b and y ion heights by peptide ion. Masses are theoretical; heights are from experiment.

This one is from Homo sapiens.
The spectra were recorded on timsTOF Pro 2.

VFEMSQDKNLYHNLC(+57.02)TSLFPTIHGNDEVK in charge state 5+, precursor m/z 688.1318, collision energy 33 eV
247.144 999 b2
399.691 810 y7²⁺
456.233 649 y8²⁺
555.283 782 y10²⁺
661.315 488 y6
728.875 599 y13²⁺
798.374 977 y7
803.870 483 b13²⁺
837.345 261 b7
860.412 483 b14²⁺
915.956 488 y16²⁺
940.427 616 b15²⁺
965.440 549 b8
1034.467 566 b17²⁺
1109.559 78 y10
1256.627 583 y11

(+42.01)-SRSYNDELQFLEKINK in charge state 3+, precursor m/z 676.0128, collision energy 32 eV
261.156 811 y2
286.151 565 b2
372.734 788 y6²⁺
447.683 999 b7²⁺
502.335 382 y4
536.246 337 b4
568.254 468 b9²⁺
631.377 599 y5
641.789 474 b10²⁺
765.316 754 b6
891.530 291 y7
894.359 708 b7
948.994 565 y15²⁺
1007.443 223 b8
1019.588 360 y8
1132.672 371 y9
1135.501 371 b9
1282.570 360 b10

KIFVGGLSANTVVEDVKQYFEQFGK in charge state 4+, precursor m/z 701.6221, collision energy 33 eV
351.203 408 y3
378.190 790 y6²⁺
389.255 353 b3
401.745 492 b8²⁺
437.263 711 b9²⁺
479.261 452 y4
488.323 994 b4
544.809 999 b11²⁺
587.798 403 y9²⁺
602.366 671 b6
608.304 428 y5
637.332 661 y10²⁺
694.846 751 y11²⁺
715.450 383 b7
755.372 800 y6
759.367 308 y12²⁺
802.482 512 b8
808.901 636 y13²⁺
815.446 373 b16²⁺
858.436 830 y14²⁺
873.519 969 b9
908.959 586 y15²⁺
918.436 388 y7
965.981 641 y16²⁺
987.562 701 b10
1001.499 805 y17²⁺
1045.016 577 y18²⁺
1046.494 323 y8
1088.610 616 b11
1174.589 104 y9
1187.678 338 b12
1273.658 363 y10
1388.684 278 y11
1517.727 308 y12